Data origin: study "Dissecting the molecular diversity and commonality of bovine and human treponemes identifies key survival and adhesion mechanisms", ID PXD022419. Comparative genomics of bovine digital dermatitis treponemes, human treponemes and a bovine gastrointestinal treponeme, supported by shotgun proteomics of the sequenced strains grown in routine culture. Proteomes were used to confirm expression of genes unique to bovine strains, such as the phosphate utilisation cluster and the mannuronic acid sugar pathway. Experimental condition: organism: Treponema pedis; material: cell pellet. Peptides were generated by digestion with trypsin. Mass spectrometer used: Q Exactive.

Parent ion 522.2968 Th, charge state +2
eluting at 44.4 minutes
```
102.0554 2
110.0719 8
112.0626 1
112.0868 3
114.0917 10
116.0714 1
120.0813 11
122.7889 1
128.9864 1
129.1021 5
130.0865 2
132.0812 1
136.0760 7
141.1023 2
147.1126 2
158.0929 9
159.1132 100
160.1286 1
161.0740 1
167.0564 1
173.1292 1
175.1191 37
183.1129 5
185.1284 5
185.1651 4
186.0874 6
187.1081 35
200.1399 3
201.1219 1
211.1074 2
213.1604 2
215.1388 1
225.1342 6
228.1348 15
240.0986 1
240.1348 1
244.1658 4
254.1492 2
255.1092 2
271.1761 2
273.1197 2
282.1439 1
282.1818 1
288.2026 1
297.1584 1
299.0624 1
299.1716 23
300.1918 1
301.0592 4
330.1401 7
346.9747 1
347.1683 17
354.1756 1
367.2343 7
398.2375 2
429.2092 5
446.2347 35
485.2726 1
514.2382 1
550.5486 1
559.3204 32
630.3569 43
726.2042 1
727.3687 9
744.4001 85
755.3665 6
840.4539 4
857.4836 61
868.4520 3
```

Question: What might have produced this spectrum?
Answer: SVINALVGDR 0.99

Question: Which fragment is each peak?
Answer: imm(R-NH3) = 112.0868, y1-NH3 = 158.0929, a2 = 159.1132, y1 = 175.1191, internal-AL = 185.1284, internal-VI-CO = 185.1651, internal-NA = 186.0874, b2 = 187.1081, internal-IN-CO = 200.1399, internal-VI = 213.1604, internal-IN = 228.1348, y2-NH3 = 273.1197, b3-H2O = 282.1818, internal-INA = 299.1716, b3 = 300.1918, y3-NH3 = 330.1401, y3 = 347.1683, internal-VINA = 398.2375, y4-NH3 = 429.2092, y4 = 446.2347, b5 = 485.2726, y5 = 559.3204, y6 = 630.3569, y7-NH3 = 727.3687, y7 = 744.4001, y8-NH3 = 840.4539, y8 = 857.4836

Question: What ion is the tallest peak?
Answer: It is a2 at m/z 159.1132: the first 2 residues (SV), charge 1+, minus CO.

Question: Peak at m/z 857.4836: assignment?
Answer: Assignment for m/z 857.4836: y8, i.e. the last 8 residues (INALVGDR), charge 1+.

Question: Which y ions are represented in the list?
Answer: y1, y3, y4, y5, y6, y7 and y8.